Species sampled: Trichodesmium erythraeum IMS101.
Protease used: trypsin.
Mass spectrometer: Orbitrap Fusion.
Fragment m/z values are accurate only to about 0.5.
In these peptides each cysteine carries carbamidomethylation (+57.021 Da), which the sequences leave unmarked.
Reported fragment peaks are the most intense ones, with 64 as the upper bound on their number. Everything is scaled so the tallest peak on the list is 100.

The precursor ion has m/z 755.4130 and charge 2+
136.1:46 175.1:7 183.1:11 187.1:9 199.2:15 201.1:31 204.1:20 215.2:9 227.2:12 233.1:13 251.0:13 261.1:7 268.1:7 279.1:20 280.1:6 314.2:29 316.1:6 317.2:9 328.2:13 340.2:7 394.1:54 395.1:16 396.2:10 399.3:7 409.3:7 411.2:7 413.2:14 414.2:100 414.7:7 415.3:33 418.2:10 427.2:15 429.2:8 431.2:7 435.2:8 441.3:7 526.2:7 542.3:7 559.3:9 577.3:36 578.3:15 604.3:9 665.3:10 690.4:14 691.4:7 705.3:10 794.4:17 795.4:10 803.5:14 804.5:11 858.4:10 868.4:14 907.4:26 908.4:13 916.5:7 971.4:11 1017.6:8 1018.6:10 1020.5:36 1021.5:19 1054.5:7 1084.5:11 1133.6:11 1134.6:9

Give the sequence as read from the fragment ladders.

A precursor at m/z 755.4130 with charge 2+ means a neutral mass of 1508.811 Da.

y series | from C-terminus | start H2O + H+ (19.018):
y2 204.1: +185.1 = a gap that could be A + N, or G + K/Q
y3 317.2: +113.1 = L/I
y4 414.2: +97.0 = P
y5 577.3: +163.1 = Y
y6 690.4: +113.1 = L/I
y7 803.5: +113.1 = L/I
y8 916.5: +113.0 = L/I
y9 1017.6: +101.1 = T
Intact peptide (MH+) less the final y ion: 492.2 = an open gap

b ladder as read from the N-terminus, with a proton (1.007) as the base:
b2 279.1: +278.1 = a gap that could be D + Y, or F + M, or M + M(+15.99)
b3 394.1: +115.0 = D

Given the precursor mass, the b ion at 394.1 and the y ion at 1017.6 break bonds that are 99.1 apart: V

These singly charged ions give only part of the sequence: {278.1}DVTLLLYPL{185.1}. Any L could be I.

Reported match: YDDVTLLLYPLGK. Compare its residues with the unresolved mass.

YD weighs 278.090, for the gap of 278.1.
GK weighs 185.116, for the gap of 185.1.
Its calculated mass is 1508.813 Da, and the precursor gives 1508.811.

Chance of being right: 0.99
Peak annotations: 414.2 is y(4) | 394.1 is b(3) | 577.3 is y(5) | 279.1 is b(2) | 204.1 is y(2) | 395.1 is b(3) M+1 | 578.3 is y(5) M+1 | 690.4 is y(6) | 803.5 is y(7) | 251.0 is a(2) | 187.1 is y(2)-NH3 | 559.3 is y(5)-H2O | 317.2 is y(3) | 1017.6 is y(9) | 691.4 is y(6) M+1 | 261.1 is b(2)-H2O | 916.5 is y(8)